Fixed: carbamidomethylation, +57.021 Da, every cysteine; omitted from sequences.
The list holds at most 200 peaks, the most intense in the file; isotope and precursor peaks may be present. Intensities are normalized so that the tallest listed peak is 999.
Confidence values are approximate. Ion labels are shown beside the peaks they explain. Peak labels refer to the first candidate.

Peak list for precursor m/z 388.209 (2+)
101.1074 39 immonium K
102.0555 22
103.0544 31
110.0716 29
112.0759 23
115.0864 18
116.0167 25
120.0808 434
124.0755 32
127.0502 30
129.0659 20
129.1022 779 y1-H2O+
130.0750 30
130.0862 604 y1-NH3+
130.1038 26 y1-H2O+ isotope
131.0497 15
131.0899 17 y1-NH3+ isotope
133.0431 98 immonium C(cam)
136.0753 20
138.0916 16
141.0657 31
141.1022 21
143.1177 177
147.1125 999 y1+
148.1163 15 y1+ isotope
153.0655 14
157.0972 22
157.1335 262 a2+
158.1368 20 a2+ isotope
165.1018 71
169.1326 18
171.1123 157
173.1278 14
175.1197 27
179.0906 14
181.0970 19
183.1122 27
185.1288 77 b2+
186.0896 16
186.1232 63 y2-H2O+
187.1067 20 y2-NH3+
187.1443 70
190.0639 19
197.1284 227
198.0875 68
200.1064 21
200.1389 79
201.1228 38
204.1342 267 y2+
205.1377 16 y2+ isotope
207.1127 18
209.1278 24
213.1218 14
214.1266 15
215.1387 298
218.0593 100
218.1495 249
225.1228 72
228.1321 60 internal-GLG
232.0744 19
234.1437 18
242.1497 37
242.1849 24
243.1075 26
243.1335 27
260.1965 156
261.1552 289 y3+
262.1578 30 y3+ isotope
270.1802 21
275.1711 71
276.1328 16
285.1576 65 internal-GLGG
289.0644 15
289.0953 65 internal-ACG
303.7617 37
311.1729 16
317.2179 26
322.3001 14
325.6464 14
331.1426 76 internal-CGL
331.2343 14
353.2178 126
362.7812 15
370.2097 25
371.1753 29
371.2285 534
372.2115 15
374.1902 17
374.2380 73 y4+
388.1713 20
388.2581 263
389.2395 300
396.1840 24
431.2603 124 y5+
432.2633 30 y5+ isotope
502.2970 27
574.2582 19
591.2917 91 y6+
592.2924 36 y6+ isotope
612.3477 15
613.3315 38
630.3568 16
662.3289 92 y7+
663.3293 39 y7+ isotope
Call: LACGLGGK
Match confidence: high, 99%
Competing matches: none
PTMs: only the fixed ones | Formula: C32H58N10O10S | Cleavages seen: 7 of 7 | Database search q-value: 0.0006 | Organism: Drosophila melanogaster | Measured neutral mass: 774.403 Da

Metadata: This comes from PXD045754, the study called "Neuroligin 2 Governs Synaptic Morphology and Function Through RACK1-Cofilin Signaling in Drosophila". Sample organism: Drosophila melanogaster. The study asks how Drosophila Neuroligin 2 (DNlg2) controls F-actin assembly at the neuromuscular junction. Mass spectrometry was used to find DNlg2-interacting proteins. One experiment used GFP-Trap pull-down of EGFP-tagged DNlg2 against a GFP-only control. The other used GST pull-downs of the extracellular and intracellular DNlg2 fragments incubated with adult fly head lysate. Experimental condition: extract: affinity pull-down. Enzyme used for proteolysis: trypsin. Acquisition details: instrument Q Exactive, fragmentation HCD.